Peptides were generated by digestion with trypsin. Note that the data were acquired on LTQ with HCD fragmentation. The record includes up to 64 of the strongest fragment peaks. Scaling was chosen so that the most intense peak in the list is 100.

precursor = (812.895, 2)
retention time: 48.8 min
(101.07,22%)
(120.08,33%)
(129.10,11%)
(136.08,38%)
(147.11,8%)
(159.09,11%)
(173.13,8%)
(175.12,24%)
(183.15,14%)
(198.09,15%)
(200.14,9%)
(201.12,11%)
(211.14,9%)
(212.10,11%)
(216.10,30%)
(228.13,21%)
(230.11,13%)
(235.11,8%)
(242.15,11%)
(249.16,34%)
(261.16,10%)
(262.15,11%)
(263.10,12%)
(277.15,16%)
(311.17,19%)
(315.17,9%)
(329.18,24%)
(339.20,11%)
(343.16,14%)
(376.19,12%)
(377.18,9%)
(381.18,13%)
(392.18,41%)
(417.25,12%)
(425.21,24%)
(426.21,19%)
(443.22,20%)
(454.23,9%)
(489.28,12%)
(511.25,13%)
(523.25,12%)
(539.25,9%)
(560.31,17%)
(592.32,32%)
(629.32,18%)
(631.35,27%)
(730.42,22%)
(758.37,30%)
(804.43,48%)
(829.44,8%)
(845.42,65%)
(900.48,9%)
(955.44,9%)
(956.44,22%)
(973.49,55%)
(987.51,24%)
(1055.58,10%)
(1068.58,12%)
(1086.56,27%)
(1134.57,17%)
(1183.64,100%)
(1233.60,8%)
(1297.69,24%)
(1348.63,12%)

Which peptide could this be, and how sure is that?
LYDFLQSPEDLER, 0.98

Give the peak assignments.
101.07 -> immonium Q | 120.08 -> immonium F | 136.08 -> immonium Y | 175.12 -> y1 | 249.16 -> a2 | 277.15 -> b2 | 311.17 -> int. LQS-18 | 329.18 -> int. LQS | 376.19 -> int. DFL | 392.18 -> b3 | 417.25 -> y3 | 511.25 -> a4 | 539.25 -> b4 | 758.37 -> y6 | 955.44 -> y8-18 | 956.44 -> y8-17 | 1233.60 -> y10 | 1348.63 -> y11

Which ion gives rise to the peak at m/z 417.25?
The peak at m/z 417.25 is the ion y3, which here means the last 3 residues (LER), charge 1+.